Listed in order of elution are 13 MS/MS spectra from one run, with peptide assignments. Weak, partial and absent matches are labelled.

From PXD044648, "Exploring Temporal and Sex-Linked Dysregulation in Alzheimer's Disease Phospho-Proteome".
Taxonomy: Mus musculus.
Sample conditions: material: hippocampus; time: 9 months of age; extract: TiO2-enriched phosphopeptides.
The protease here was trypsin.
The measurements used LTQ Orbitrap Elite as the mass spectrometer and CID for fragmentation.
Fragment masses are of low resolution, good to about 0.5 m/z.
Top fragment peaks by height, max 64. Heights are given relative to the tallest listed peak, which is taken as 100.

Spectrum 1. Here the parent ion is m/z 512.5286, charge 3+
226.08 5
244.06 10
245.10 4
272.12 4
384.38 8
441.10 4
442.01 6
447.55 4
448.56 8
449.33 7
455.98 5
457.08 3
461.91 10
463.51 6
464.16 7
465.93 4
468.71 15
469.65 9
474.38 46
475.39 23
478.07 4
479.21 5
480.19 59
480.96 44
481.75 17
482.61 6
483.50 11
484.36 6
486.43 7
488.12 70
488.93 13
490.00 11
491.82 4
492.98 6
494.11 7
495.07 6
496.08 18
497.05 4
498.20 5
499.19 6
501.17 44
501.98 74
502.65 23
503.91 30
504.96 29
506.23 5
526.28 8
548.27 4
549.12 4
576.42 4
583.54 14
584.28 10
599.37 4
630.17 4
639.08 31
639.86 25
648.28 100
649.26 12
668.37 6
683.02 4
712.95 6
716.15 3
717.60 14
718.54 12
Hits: unknown
Measured neutral mass: 1534.564 Da

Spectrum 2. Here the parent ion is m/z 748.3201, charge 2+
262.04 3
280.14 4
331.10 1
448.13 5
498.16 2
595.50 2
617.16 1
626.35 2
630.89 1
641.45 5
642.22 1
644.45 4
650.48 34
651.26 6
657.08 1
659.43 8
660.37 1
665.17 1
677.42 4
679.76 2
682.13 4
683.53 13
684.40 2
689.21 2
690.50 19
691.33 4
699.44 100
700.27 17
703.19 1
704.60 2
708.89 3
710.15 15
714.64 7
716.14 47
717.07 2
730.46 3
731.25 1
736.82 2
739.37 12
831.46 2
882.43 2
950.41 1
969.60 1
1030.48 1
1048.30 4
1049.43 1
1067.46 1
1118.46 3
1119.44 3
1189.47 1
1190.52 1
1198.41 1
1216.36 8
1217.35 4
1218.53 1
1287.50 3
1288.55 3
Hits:
1. HAAPAPSAKS(ph)S(ph)PSK: strong
Mass error: -0.9 ppm; Protein match: Dihydropyrimidinase-related protein 1 (Crmp1, P97427); Taxon: Mus musculus; Measured neutral mass: 1494.626 Da
Matched peaks: 498.16 y4, 1048.30 y9, 1216.36 y11, 1287.50 y12, 644.45 y12^2, 280.14 b3, 448.13 b5, 831.46 b9, 950.41 y9-H3PO4, 1118.46 y11-H3PO4, 1189.47 y12-H3PO4, 262.04 b3-H2O, 1067.46 b11-H3PO4, 699.44 p-H3PO4^2, 739.37 p-H2O^2, 1049.43 y9 13C, 1217.35 y11 13C, 1288.55 y12 13C

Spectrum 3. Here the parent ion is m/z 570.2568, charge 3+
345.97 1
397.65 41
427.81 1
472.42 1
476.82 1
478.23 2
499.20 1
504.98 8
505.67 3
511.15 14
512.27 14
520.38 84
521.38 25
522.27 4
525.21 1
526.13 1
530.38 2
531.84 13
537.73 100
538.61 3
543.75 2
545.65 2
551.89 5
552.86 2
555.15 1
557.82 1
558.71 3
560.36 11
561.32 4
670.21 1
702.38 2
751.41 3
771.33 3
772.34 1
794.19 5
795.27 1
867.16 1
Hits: none found
Measured neutral mass: 1707.749 Da

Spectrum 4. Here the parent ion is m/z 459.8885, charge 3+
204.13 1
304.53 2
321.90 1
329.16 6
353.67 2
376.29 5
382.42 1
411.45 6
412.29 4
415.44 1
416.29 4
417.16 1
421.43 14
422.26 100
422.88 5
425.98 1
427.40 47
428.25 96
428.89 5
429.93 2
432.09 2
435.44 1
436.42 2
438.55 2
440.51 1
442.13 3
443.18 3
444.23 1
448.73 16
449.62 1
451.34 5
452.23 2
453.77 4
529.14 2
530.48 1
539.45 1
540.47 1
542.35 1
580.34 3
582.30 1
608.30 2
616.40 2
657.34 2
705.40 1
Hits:
1. TLRGPS(ph)EGAQPGK: very weak
2. T(ph)LRGPSEGAQPGK: very weak
Measured neutral mass: 1376.644 Da
Matched peaks, taking the likeliest candidate: 428.25 b4, 616.40 b12^2

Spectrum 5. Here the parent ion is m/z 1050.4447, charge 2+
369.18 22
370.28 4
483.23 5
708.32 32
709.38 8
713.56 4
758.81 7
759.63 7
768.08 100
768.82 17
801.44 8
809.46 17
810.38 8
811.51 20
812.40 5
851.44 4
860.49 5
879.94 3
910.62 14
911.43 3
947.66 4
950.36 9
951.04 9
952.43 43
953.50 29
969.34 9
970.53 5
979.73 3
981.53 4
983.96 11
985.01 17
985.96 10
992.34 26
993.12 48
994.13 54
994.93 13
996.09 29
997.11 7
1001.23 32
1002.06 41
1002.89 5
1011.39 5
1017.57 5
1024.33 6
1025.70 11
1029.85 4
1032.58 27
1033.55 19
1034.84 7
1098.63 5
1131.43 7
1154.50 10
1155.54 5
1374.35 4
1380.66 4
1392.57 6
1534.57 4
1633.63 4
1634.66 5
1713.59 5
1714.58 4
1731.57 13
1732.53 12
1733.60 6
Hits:
1. (ac)-AS(ph)PTSPGPEGGAC(cam)TPQNPPR: moderate
2. (ac)-ASPTS(ph)PGPEGGAC(cam)TPQNPPR: very weak
3. (ac)-ASPT(ph)SPGPEGGAC(cam)TPQNPPR: very weak
Protein match: Isoform 2 of Ankyrin-2 (Ank2, Q8C8R3-2); Taxon: Mus musculus; Measured neutral mass: 2098.875 Da
Matched peaks, taking the likeliest candidate: 369.18 y3, 483.23 y4, 708.32 y6, 809.46 y7, 969.34 y8, 1154.50 y11, 1380.66 y13, 1534.57 y15, 768.08 y15^2, 811.51 y16^2, 910.62 y18^2, 994.13 y19^2, 1131.43 b12, 1392.57 b14, 1731.57 b17, 952.43 y8-NH3, 758.81 y15-H2O^2, 985.01 y19-H2O^2, 1374.35 b14-H2O, 1633.63 b17-H3PO4, 1713.59 b17-H2O, 1001.23 p-H3PO4^2, 370.28 y3 13C, 709.38 y6 13C, 810.38 y7 13C, 953.50 y8-NH3 13C, 970.53 y8 13C, 1155.54 y11 13C, 1732.53 b17 13C

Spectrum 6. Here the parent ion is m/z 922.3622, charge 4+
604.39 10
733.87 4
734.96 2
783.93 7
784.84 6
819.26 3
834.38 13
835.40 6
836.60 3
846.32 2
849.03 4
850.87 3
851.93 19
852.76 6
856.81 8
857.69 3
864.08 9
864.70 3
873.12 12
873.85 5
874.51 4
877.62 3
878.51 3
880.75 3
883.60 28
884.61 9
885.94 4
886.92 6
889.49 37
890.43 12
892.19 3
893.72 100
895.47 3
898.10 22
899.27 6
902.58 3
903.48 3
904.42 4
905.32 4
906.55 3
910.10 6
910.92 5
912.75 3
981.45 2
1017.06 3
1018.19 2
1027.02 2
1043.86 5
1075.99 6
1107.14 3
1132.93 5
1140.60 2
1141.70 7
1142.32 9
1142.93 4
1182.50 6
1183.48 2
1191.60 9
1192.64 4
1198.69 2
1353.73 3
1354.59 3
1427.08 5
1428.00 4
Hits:
1. GPSS(ph)QEDESGGLEDS(ph)PDRGAC(cam)STPEM(ox)PQFESVK: very weak
2. GPS(ph)SQEDESGGLEDS(ph)PDRGAC(cam)STPEM(ox)PQFESVK: very weak
3. GPSS(ph)QEDESGGLEDSPDRGAC(cam)ST(ph)PEM(ox)PQFESVK: very weak
4. GPS(ph)SQEDESGGLEDSPDRGAC(cam)ST(ph)PEM(ox)PQFESVK: very weak
Measured neutral mass: 3685.420 Da
Matched peaks, taking the likeliest candidate: 834.38 y7, 981.45 y8, 604.39 y10^2, 893.72 y25-H3PO4^3, 1191.60 b23-H3PO4^2, 898.10 p-H3PO4^4, 835.40 y7 13C

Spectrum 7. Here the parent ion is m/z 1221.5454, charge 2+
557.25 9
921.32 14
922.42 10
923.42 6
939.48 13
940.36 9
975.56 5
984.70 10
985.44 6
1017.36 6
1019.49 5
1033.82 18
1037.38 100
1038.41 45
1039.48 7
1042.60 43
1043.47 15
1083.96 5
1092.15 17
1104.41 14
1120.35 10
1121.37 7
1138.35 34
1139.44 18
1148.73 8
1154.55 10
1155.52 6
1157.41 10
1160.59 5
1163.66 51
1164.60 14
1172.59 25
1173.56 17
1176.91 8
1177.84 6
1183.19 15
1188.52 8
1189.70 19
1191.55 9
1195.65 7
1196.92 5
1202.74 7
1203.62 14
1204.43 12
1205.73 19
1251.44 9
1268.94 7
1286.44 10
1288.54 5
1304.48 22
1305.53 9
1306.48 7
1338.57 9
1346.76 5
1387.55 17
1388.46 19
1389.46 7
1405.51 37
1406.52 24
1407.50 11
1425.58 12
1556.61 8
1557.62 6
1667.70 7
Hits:
1. MQVPTAEEMSSLTPESS(ph)PELAK: moderate
2. MQVPTAEEMSSLTPES(ph)SPELAK: very weak
Protein match: Serine/threonine-protein kinase BRSK1 (Brsk1, Q5RJI5); Taxon: Mus musculus; Measured neutral mass: 2441.076 Da
Matched peaks, taking the likeliest candidate: 940.36 y8, 1037.38 y9, 1138.35 y10, 1251.44 y11, 1338.57 y12, 1425.58 y13, 1556.61 y14, 1042.60 y19^2, 1092.15 y20^2, 1017.36 b9, 1104.41 b10, 1191.55 b11, 1304.48 b12, 1405.51 b13, 939.48 y9-H3PO4, 1019.49 y9-H2O, 1120.35 y10-H2O, 1667.70 y15-H2O, 1286.44 b12-H2O, 1387.55 b13-H2O, 1388.46 b13-NH3, 557.25 y5 or b5, 1172.59 p-H3PO4^2, 1038.41 y9 13C, 1139.44 y10 13C, 1305.53 b12 13C, 1389.46 b13-NH3 13C, 1406.52 b13 13C, 1557.62 y14 13C

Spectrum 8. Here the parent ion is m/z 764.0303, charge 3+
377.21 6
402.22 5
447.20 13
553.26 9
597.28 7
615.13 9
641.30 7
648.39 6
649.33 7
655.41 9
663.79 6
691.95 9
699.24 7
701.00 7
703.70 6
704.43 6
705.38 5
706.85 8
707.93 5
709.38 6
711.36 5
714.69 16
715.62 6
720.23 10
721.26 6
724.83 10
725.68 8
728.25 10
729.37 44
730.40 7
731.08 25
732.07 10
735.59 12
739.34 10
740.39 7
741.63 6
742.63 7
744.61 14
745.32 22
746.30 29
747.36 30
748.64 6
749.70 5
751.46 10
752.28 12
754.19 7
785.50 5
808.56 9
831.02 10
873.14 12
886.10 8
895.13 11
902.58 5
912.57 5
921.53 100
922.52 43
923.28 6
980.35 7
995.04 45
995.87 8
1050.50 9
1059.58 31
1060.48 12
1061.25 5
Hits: unidentified
Measured neutral mass: 2289.069 Da

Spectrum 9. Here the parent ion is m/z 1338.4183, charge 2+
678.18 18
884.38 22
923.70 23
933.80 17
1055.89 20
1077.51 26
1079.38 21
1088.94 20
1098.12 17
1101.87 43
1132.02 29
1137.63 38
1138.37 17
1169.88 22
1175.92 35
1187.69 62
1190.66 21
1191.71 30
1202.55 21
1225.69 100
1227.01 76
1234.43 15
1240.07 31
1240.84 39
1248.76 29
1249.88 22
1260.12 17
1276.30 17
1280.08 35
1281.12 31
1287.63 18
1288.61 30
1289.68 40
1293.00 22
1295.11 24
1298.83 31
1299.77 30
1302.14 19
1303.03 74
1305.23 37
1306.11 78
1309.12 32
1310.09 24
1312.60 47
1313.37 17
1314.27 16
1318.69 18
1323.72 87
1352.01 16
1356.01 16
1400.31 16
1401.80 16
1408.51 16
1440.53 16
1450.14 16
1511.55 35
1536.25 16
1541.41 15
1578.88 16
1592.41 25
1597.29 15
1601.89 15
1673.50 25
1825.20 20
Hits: unknown
Measured neutral mass: 2674.822 Da

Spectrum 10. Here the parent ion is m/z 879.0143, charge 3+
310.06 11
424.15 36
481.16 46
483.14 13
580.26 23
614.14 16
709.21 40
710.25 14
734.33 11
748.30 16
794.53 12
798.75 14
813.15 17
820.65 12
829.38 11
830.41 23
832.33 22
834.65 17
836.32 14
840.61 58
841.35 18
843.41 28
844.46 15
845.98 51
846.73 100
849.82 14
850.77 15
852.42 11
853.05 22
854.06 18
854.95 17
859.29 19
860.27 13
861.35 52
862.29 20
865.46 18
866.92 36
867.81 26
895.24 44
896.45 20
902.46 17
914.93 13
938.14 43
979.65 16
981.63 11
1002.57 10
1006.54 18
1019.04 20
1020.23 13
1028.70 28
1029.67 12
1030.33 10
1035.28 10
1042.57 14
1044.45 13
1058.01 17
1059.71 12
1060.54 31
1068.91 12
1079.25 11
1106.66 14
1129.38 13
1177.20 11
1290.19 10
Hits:
1. (ac)-SGS(ph)YDEASEEITDSFWEVGNYK: moderate
2. (ac)-S(ph)GSYDEASEEITDSFWEVGNYK: very weak
Protein match: Protein kinase C and casein kinase substrate in neurons protein 1 (Pacsin1, Q61644); Taxon: Mus musculus; Measured neutral mass: 2634.021 Da
Matched peaks, taking the likeliest candidate: 310.06 y2, 424.15 y3, 481.16 y4, 580.26 y5, 709.21 y6, 895.24 y7, 1042.57 y8, 1129.38 y9, 794.53 y13^2, 859.29 y14^2, 902.46 y15^2, 938.14 y16^2, 1002.57 y17^2, 1177.20 b10, 1106.66 b19^2, 1079.25 b10-H3PO4, 748.30 b14-H3PO4^2, 914.93 b16-H3PO4^2, 1068.91 b18-H2O^2, 846.73 p-H3PO4^3, 710.25 y6 13C

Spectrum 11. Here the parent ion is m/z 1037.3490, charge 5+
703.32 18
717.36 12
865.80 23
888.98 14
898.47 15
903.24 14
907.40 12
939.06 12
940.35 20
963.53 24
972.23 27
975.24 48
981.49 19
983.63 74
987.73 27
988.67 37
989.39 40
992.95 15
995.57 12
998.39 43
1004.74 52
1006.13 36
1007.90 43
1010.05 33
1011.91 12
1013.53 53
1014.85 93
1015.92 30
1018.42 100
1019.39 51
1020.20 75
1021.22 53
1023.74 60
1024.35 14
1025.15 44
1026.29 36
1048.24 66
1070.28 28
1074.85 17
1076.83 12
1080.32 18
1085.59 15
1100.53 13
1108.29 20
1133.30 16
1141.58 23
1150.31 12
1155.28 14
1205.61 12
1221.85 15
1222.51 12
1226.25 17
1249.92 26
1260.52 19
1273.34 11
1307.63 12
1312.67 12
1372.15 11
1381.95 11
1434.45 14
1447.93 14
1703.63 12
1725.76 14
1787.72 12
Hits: not identified
Measured neutral mass: 5181.709 Da

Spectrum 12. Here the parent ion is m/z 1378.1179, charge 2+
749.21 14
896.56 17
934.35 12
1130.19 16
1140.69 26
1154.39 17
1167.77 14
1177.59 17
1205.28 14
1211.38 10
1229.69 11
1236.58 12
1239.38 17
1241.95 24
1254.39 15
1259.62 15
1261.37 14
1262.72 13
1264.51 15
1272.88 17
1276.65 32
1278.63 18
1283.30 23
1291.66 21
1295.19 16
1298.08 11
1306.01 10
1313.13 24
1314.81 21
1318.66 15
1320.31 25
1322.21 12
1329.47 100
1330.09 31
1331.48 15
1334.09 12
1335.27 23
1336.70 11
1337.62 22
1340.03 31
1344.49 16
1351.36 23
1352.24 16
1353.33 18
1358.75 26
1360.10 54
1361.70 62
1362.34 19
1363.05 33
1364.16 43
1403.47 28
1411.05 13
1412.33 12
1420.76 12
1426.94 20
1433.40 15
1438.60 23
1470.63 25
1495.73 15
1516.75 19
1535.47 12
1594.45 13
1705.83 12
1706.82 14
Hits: no reliable match
Measured neutral mass: 2754.221 Da

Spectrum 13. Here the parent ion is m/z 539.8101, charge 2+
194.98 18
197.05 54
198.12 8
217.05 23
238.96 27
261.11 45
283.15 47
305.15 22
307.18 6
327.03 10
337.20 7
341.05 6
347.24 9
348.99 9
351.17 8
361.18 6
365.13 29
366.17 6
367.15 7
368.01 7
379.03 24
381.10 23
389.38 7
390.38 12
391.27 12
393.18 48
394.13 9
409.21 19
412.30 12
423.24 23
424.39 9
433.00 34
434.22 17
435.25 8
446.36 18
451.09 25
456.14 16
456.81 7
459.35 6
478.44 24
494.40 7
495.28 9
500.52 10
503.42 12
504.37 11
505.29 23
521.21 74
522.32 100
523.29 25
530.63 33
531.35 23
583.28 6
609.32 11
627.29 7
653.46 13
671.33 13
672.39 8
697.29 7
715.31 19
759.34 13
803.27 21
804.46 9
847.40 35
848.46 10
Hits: no peptide assigned
Measured neutral mass: 1077.606 Da